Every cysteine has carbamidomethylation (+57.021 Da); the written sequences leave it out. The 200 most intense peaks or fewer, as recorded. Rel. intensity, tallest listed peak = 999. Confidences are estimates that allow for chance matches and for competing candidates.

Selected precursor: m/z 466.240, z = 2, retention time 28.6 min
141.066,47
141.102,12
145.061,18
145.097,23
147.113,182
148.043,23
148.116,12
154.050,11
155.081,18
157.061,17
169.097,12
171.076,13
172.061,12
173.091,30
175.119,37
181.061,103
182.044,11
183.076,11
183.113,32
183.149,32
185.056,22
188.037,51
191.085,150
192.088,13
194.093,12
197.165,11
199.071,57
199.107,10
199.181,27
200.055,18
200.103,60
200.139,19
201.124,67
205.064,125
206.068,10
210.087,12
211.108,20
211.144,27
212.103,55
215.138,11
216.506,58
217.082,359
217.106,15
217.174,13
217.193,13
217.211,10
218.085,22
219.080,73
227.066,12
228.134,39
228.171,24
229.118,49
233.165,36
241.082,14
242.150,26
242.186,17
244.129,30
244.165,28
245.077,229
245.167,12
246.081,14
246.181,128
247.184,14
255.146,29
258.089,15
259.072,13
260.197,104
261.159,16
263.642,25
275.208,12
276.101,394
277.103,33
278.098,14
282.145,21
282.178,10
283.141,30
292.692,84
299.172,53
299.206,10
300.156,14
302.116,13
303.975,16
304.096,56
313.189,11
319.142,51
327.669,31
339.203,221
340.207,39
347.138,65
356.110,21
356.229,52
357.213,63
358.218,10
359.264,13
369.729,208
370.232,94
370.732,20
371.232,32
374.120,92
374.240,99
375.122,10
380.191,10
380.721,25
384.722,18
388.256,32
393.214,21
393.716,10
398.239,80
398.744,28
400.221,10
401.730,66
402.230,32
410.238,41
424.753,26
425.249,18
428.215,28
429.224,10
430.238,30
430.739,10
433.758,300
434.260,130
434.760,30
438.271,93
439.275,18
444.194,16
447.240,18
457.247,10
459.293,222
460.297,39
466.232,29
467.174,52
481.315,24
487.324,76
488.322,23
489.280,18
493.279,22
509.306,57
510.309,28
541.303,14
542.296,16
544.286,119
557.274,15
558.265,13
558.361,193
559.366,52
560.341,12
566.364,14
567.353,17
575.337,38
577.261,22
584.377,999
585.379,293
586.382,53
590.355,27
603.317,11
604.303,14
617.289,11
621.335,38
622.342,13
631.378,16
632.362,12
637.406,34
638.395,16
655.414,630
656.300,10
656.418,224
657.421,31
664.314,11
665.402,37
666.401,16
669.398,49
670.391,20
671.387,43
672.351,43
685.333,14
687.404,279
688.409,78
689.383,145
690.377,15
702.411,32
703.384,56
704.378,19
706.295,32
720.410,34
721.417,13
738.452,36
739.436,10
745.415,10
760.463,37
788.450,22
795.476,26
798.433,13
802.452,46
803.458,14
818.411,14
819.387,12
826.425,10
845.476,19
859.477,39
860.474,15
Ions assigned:
* 147.11 = y1
* 148.12 = y1 isotope
* 217.08 = a2
* 227.07 = b2-H2O
* 242.19 = y2-H2O
* 245.08 = b2
* 246.08 = b2 isotope
* 260.20 = y2
* 282.15 = int. EVA-H2O
* 299.17 = int. VAQ
* 300.16 = int. EVA
* 313.19 = int. AQL
* 356.11 = b3-H2O
* 374.12 = b3
* 375.12 = b3 isotope
* 388.26 = y3
* 428.22 = int. EVAQ
* 459.29 = y4
* 460.30 = y4 isotope
* 558.36 = y5
* 559.37 = y5 isotope
* 669.40 = y6-H2O
* 687.40 = y6
* 688.41 = y6 isotope
* 798.43 = y7-H2O
Assignment: DEEVAQLK, probability 99%
Modifications: none
Molecular formula: C39H66N10O16
Matched intensity: 20%
Backbone bonds with an ion: 6 of 7
Probable co-eluting peptide: AGM[Oxidation]APLQVK, charge 2, m/z 465.76; its peaks: y2 246.18, b3 276.10, b4 347.14, y3 374.24, b5 444.19, y4 487.32, b6 557.27, y5 584.38, y6 655.41, b7 685.33, y7 802.45

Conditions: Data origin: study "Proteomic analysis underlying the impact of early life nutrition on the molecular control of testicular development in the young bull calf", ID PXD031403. Taxonomy: Bos taurus. The sample: material: testes parenchyma. Proteins were proteolysed with trypsin. The spectra come from Q Exactive, and fragmentation was by HCD.